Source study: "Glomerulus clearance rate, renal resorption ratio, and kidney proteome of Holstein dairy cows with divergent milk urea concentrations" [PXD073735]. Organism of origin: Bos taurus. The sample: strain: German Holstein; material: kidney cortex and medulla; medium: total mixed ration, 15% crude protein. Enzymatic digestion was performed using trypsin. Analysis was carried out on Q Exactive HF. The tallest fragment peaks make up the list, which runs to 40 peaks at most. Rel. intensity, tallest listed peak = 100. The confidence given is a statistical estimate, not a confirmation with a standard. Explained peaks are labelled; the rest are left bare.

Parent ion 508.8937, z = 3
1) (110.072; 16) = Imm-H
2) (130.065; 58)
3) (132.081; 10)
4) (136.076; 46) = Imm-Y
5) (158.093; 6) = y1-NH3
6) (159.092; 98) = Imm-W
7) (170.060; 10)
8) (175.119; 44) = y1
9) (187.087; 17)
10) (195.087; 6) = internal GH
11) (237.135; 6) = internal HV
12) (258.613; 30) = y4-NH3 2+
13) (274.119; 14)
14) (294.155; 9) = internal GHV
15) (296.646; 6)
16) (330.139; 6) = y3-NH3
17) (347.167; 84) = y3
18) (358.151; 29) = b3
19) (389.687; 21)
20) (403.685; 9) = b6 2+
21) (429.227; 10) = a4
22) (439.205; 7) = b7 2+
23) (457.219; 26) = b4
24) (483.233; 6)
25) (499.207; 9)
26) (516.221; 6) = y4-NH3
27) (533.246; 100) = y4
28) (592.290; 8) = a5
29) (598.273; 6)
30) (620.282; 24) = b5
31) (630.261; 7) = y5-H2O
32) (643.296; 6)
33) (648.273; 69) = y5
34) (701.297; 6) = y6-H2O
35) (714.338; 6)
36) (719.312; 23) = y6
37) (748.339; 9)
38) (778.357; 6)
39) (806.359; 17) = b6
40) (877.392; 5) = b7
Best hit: YGHVYWADWGDR [secure]
Modified residues: none
Formula: C72H89N19O19
Precursor mass error: +0.7 ppm
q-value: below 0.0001
Protein: Low-density lipoprotein receptor-related protein 2 (LRP2, F1N6H1)
Organism: Bos taurus
Residues the ladder does not order: Y1-H3, G10-D11